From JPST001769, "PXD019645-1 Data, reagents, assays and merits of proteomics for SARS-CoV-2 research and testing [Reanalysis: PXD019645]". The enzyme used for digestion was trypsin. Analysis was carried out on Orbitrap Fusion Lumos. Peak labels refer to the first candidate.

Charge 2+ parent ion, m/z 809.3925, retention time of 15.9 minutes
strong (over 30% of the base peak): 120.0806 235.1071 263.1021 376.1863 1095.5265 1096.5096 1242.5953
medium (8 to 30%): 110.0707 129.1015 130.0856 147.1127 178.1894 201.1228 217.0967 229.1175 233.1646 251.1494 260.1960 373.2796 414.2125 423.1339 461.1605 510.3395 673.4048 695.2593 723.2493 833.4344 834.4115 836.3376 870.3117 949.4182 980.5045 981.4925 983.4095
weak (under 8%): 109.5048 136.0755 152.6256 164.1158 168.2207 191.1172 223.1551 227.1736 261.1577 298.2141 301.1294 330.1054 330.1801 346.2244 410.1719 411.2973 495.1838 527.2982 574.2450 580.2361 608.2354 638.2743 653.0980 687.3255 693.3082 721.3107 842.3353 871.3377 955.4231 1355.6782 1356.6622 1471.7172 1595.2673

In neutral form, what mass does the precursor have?
1616.770 Da, calculated as (m/z − 1.00728) × 2.

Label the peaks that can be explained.
y1 +K 147.11, y2 +L 260.20, y3 +L 373.28, y4 +H 510.34, y5 +Y 673.40, y6 +C[+57.0215] 833.43, y7 +F 980.50, y8 +D 1095.53, y9 +F 1242.60, y10 +L 1355.68, b2 +FD 263.10, b3 +L 376.19, b5 +FD 638.27, y1-H2O 129.10, y1-NH3 130.09, a2 235.11, DL-CO internal 201.12, HL-CO internal 223.16, LL internal 227.17, DL internal 229.12, LF-CO internal 233.16, HL internal 251.15, LF internal 261.16, YH internal 301.13, FDF internal 410.17, YHL internal 414.21, DFC[+57.0215] internal 423.13, C[+57.0215]YH internal 461.16, YHLL internal 527.30, C[+57.0215]YHL internal 574.25, H immonium 110.07, F immonium 120.08, Y immonium 136.08

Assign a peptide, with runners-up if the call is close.
1) FDLFDFC[+57.0215]YHLLK: almost certain, 99%

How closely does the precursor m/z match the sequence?
The calculated m/z equals 809.3921; accordingly, the error equals +0.4 ppm.

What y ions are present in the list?
y1, y2, y3, y4, y5, y6, y7, y8, y9 and y10.

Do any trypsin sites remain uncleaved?
No, none.